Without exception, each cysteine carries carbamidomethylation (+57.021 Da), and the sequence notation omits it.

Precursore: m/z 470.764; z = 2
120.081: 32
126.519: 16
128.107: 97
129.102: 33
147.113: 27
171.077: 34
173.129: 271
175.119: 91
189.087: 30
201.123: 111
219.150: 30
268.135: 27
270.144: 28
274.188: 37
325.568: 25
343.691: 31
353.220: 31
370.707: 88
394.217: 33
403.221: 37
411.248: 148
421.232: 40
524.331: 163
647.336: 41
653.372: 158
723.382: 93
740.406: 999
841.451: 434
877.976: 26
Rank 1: VTSEIHVR
P(correct): 99%
Alternative assignments: -
Modified residues: none
Share of listed intensity explained: 86%
Bond coverage: 7 of 7
Fragment ions: 175.12 -> y1 +R, 274.19 -> y2 +V, 411.25 -> y3 +H, 524.33 -> y4 +I, 653.37 -> y5 +E, 740.41 -> y6 +S, 370.71 -> y6(2+), 841.45 -> y7 +T, 421.23 -> y7(2+), 201.12 -> b2 +VT, 394.22 -> y3-NH3, 723.38 -> y6-NH3, 270.14 -> b3-H2O, 173.13 -> a2, 171.08 -> int. TS-H2O, 189.09 -> int. TS

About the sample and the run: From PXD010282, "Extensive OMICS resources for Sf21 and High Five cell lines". Organisms in this study: Spodoptera frugiperda and Trichoplusia ni. The sample: strain: High Five; material: cells; extract: tryptic peptides, high pH reversed-phase prefractionated; method: MaxQuant Andromeda peak list, HCD FTMS. Protein cleavage by trypsin. These are deconvoluted peaks, so an ion of higher charge, the precursor included, can appear at its 1+ m/z.